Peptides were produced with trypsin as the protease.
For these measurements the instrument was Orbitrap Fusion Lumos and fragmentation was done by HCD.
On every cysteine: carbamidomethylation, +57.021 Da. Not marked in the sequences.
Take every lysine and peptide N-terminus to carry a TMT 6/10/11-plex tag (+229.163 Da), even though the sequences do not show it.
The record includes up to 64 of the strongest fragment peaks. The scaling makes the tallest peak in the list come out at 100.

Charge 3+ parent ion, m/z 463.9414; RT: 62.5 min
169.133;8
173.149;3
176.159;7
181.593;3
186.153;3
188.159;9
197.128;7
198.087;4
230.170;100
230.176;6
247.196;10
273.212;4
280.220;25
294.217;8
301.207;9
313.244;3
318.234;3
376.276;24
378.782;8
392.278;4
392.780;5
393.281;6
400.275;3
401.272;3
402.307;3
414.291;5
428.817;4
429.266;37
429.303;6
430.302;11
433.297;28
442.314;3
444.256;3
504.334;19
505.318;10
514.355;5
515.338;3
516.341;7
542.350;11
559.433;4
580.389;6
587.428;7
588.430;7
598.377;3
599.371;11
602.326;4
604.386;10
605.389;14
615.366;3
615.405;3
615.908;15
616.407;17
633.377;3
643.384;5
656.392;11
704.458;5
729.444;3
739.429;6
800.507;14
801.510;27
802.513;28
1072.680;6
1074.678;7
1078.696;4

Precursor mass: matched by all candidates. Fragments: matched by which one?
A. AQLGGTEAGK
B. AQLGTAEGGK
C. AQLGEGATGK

A, peptide AQLGGTEAGK.

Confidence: secure, 99%
Peak identities: 230.170 = tag ion, 273.212 = a1, 301.207 = b1, 376.276 = y1, 401.272 = a2, 429.266 = b2, 433.297 = y2, 504.334 = y3, 514.355 = a3, 542.350 = b3, 599.371 = b4, 615.366 = y4-H2O, 633.377 = y4, 656.392 = b5, 739.429 = b6-H2O